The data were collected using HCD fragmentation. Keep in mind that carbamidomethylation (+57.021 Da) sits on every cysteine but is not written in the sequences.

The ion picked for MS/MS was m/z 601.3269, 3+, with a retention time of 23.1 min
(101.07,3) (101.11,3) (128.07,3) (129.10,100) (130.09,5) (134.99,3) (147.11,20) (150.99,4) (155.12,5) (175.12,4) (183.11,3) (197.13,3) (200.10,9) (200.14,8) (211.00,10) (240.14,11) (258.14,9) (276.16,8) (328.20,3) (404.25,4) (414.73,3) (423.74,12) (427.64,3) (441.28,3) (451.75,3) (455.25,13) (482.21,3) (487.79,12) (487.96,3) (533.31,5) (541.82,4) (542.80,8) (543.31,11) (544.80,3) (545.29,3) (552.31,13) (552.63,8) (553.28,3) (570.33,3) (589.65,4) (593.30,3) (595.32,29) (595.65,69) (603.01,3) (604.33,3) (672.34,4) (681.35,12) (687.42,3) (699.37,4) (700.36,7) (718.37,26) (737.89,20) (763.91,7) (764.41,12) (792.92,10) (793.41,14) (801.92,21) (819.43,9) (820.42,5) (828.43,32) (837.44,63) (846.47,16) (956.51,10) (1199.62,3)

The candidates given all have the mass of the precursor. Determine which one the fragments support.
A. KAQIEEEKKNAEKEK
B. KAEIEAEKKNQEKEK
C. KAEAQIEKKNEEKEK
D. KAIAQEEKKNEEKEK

KAQIEEEKKNAEKEK, listed as A. Matching the b and y ions to the spectrum gives 22 for A, 8 for B, 8 for C and 8 for D.

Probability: 0.99
Peak labels: Q immonium at 101.07, a(1) at 101.11, y(1)-H2O at 129.10, y(1)-NH3 at 130.09, y(1) at 147.11, b(2)-NH3 at 183.11, AQ internal at 200.10, b(2) at 200.14, y(2)-H2O at 258.14, y(2) at 276.16, b(3) at 328.20, y(3) at 404.25, y(7)-H2O++ at 414.73, y(7)++ at 423.74, b(4) at 441.28, y(8)++ at 487.79, b(9)++ at 542.80, y(9)-H2O++ at 543.31, y(9)++ at 552.31, b(5) at 570.33, parent-H2O+++ at 595.32, parent-NH3+++ at 595.65, y(5) at 604.33, y(11)-H2O++ at 672.34, y(11)++ at 681.35, b(6) at 699.37, y(6)-H2O at 700.36, y(6) at 718.37, y(12)++ at 737.89, b(13)++ at 763.91, b(13)++ M+1 at 764.41, y(13)-H2O++ at 792.92, y(13)-NH3++ at 793.41, y(13)++ at 801.92, b(14)-H2O++ at 819.43, b(14)++ at 828.43, y(14)++ at 837.44, y(7) at 846.47, b(8) at 956.51